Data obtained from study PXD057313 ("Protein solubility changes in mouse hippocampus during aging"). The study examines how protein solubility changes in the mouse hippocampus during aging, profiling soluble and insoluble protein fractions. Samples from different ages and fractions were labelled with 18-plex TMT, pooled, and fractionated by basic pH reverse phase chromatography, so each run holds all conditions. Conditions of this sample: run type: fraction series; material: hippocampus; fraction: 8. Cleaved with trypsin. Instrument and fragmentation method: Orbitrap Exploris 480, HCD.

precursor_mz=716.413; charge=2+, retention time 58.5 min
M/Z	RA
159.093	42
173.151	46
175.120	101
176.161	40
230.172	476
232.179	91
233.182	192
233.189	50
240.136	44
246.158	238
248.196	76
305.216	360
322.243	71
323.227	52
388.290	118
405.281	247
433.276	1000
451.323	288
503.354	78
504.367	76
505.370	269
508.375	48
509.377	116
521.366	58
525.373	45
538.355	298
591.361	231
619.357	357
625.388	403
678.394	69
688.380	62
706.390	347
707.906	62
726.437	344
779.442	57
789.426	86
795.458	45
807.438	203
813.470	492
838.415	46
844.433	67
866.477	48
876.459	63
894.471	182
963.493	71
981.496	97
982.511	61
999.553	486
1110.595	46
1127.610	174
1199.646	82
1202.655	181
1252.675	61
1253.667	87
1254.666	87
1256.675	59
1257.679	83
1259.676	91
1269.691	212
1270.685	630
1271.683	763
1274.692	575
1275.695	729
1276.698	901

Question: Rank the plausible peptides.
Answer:
1. (tmtpro)-QWSTSSK(tmtpro) (0.99)

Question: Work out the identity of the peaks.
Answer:
433.276	b1
813.470	y5
999.553	y6
625.388	y3
305.216	tag ion
619.357	b2
706.390	b3
726.437	y4
538.355	y2
451.323	y1
405.281	a1
591.361	a2
807.438	b4
894.471	b5
981.496	b6
789.426	b4-H2O
963.493	b6-H2O
678.394	a3
876.459	b5-H2O
688.380	b3-H2O
707.906	p-NH3^2
779.442	a4
866.477	a5
795.458	y5-H2O
159.093	imm. W

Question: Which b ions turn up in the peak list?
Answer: b1, b2, b3, b4, b5 and b6.

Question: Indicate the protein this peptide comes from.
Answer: Membrane-associated phosphatidylinositol transfer protein 2 (Pitpnm2, Q6ZPQ6), residues 300 to 306.

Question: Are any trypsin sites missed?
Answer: There are none.